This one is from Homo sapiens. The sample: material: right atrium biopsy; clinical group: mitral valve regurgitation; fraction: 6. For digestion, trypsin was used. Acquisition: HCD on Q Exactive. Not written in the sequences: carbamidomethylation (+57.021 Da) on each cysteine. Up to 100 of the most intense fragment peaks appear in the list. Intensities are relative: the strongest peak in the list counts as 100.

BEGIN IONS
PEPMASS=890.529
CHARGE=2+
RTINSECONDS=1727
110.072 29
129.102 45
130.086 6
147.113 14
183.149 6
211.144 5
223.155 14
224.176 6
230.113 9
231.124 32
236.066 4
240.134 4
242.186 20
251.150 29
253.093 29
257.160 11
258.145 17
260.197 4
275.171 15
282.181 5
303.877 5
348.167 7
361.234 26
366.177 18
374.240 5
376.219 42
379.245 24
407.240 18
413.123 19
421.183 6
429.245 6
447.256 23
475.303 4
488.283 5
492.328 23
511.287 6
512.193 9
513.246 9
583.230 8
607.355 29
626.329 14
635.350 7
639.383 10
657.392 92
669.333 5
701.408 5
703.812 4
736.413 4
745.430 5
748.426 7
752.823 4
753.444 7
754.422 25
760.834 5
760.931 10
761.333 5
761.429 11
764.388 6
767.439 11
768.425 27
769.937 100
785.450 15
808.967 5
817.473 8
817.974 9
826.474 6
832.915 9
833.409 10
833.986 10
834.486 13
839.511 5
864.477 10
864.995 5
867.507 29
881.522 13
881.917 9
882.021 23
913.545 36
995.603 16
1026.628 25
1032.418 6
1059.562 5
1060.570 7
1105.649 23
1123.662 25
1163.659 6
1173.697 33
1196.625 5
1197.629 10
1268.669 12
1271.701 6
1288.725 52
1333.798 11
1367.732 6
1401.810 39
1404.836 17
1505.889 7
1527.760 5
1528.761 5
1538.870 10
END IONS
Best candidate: LKHLDFLKQPLATQK [secure, 99%]
Mods: none
Molecular formula: C83H138N22O21
Monoisotopic mass: 1779.0407 Da
Explained intensity: 78%
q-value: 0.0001
From protein: Microtubule-associated protein 1B (MAP1B, P46821)
Position in protein: 505-519
Taxon: Homo sapiens
Order taken from the database: P10-L11
Marked peaks:
m/z 147.113: y1
m/z 275.171: y2
m/z 376.219: y3
m/z 447.256: y4
m/z 657.392: y6
m/z 785.450: y7
m/z 913.545: y8
m/z 1026.628: y9
m/z 1173.697: y10
m/z 1288.725: y11
m/z 1401.810: y12
m/z 701.408: y12 2+
m/z 1538.870: y13
m/z 769.937: y13 2+
m/z 833.986: y14 2+
m/z 242.186: b2
m/z 379.245: b3
m/z 492.328: b4
m/z 607.355: b5
m/z 754.422: b6
m/z 867.507: b7
m/z 995.603: b8
m/z 1123.662: b9
m/z 1333.798: b11
m/z 1404.836: b12
m/z 1505.889: b13
m/z 753.444: b13 2+
m/z 817.473: b14 2+
m/z 129.102: y1-H2O
m/z 130.086: y1-NH3
m/z 257.160: y2-H2O
m/z 258.145: y2-NH3
m/z 429.245: y4-H2O
m/z 639.383: y6-H2O
m/z 767.439: y7-H2O
m/z 768.425: y7-NH3
m/z 1271.701: y11-NH3
m/z 760.931: y13-H2O 2+
m/z 761.429: y13-NH3 2+
m/z 224.176: b2-H2O
m/z 361.234: b3-H2O
m/z 475.303: b4-NH3
m/z 736.413: b6-H2O
m/z 1105.649: b9-H2O
m/z 808.967: b14-NH3 2+
m/z 839.511: a7
m/z 881.522: precursor-H2O 2+
m/z 882.021: precursor-NH3 2+
m/z 183.149: PL-CO internal
m/z 211.144: PL internal
m/z 223.155: HL-CO internal
m/z 230.113: TQ internal
m/z 251.150: HL internal
m/z 282.181: PLA internal
m/z 366.177: HLD internal
m/z 511.287: PLATQ internal
m/z 513.246: HLDF internal
m/z 110.072: immonium H
m/z 817.974: b14 2+ isotope
m/z 834.486: y14 2+ isotope